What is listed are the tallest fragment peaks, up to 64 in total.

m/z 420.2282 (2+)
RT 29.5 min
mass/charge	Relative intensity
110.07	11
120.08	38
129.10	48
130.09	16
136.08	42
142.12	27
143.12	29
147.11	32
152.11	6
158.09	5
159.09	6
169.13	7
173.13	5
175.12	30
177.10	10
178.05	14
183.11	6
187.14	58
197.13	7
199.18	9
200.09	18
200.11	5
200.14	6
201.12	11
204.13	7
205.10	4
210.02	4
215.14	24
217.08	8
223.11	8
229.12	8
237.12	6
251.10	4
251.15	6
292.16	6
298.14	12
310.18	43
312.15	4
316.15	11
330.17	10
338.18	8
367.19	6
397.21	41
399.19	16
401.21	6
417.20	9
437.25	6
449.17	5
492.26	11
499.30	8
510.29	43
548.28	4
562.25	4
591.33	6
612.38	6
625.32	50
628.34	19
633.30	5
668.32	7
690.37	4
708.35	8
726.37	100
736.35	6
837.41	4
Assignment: ITDLSYK [0.99]
Error: -2.1 ppm
Intensity explained: 62%
Bond coverage: 6 of 6
Neutral mass: 838.442 Da
Order not shown by the fragments: none
Fragment assignments:
  726.37 y6
  187.14 a2
  625.32 y5
  129.10 y1-H2O
  310.18 y2
  510.29 y4
  136.08 imm. Y
  397.21 y3
  147.11 y1
  215.14 b2
  130.09 y1-NH3
  298.14 internal DLS-H2O
  316.15 internal DLS
  201.12 internal LS
  330.17 b3
  417.20 internal TDLS
  217.08 internal TD
  708.35 y6-H2O
  229.12 internal DL
  223.11 internal SY-CO
  197.13 b2-H2O
  292.16 y2-H2O
  183.11 internal LS-H2O
  173.13 internal LS-CO
  312.15 b3-H2O
  251.10 internal SY

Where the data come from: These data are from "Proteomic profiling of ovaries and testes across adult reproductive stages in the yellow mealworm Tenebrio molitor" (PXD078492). The sample under study is from Tenebrio molitor. Gonad proteins digested to peptides; EASY-nLC 1200 with C18 trap and 15 cm analytical column, 120-min gradient, Q Exactive HF, data-dependent acquisition. Sample details: material: ovary; time: 1 days post-eclosion. Protease: trypsin. These are HCD spectra acquired on Q Exactive HF.